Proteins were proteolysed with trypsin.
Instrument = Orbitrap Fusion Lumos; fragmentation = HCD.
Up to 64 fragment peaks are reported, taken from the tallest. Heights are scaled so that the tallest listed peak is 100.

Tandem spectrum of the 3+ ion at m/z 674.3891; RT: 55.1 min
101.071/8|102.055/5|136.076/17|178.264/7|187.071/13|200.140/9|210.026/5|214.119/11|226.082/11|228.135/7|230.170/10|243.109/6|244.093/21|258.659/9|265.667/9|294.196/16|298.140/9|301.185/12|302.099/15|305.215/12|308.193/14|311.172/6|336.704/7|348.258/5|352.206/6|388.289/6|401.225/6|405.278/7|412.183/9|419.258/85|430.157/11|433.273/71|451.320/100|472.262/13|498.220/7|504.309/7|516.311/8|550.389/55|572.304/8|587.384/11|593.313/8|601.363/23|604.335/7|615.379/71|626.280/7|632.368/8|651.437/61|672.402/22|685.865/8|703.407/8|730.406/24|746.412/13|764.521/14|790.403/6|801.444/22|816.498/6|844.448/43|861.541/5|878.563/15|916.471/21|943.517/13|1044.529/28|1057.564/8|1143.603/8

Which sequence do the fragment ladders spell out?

Taking the precursor at m/z 674.3891 with its charge of 3+, we get a neutral mass of 2020.145 Da.

In the y series, reading runs from the C-terminus and begins at water plus a proton (19.018):
y1 451.320: +432.302 = K(+304.21)
y2 550.389: +99.069 = V
y3 651.437: +101.048 = T
y4 764.521: +113.084 = L/I
y5 878.563: +114.042 = N
How far from the last y ion to MH+? 1142.59 = residues not identified by this step

From a start of one proton (1.007), the b ions read from the N-terminal end:
b1 419.258: +418.251 = N with the terminal +304.21
b2 516.311: +97.053 = P
b3 615.379: +99.068 = V
b4 672.402: +57.023 = G
b5 801.444: +129.042 = E
b6 916.471: +115.027 = D
b7 1044.529: +128.058 = Q
b8 1143.603: +99.074 = V

This spectrum was matched to (+304.21)-NPVGEDQVNLTVK(+304.21), which has a computed mass of 2020.145 Da. The masses do not tell L from I, so that choice is not read from the ladders.

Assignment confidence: 99%
Fragment annotation:
451.32: y_1 +K(+304.21)
550.39: y_2 +V
651.44: y_3 +T
764.52: y_4 +L
878.56: y_5 +N
419.26: b_1 +(+304.21)-N
516.31: b_2 +P
615.38: b_3 +V
672.40: b_4 +G
801.44: b_5 +E
916.47: b_6 +D
1044.53: b_7 +Q
1143.60: b_8 +V
861.54: y_5-NH3
587.38: a_3
187.07: int GE
200.14: int QV-CO
214.12: int VN
228.14: int QV
244.09: int DQ
302.10: int GED
430.16: int GEDQ
498.22: int PVGED
626.28: int PVGEDQ
101.07: Imm-Q
102.06: Imm-E
305.22: tag ion